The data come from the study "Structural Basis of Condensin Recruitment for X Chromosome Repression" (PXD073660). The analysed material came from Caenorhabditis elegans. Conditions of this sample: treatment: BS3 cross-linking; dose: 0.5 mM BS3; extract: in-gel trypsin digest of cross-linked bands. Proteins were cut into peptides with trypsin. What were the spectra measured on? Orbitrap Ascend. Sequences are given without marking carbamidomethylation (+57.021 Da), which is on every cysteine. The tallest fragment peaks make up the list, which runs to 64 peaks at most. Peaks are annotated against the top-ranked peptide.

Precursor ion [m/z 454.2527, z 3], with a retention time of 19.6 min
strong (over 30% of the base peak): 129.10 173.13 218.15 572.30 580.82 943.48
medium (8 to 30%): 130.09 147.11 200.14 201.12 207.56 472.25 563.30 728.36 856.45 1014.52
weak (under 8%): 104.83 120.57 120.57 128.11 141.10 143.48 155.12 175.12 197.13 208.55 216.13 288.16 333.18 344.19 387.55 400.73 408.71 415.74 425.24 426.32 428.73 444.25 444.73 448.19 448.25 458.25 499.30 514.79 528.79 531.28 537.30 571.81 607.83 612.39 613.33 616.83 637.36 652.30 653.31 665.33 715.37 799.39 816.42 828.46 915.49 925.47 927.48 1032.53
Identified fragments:
- y1, 147.11
- y2, 218.15
- y3, 333.18
- y7(2+), 415.74
- y9(2+), 537.30
- y10(2+), 580.82
- y10(3+), 387.55
- y11(2+), 637.36
- y11(3+), 425.24
- b2, 201.12
- b3, 288.16
- b5, 531.28
- b6(2+), 344.19
- b7, 816.42
- b7(2+), 408.71
- b8, 915.49
- b8(2+), 458.25
- b9(2+), 514.79
- b10(2+), 572.30
- b11(2+), 607.83
- y1-H2O, 129.10
- y1-NH3, 130.09
- y2-H2O, 200.14
- y9-NH3(2+), 528.79
- y10-H2O(2+), 571.81
- b7-NH3, 799.39
- b10-H2O(2+), 563.30
- a2, 173.13
- precursor-H2O(3+), 448.25
- internal-SK, 216.13
Leading candidate: SLSKDREVLDAK
ID confidence: very strong, 99%
Chemical formula: C57H101N17O21
Calculated monoisotopic mass: 1359.7358 Da
Precursor error: +0.4 ppm
Cleavages seen: 10 of 11
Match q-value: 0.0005
Taxon: Caenorhabditis elegans
Order taken from the database: K4-D5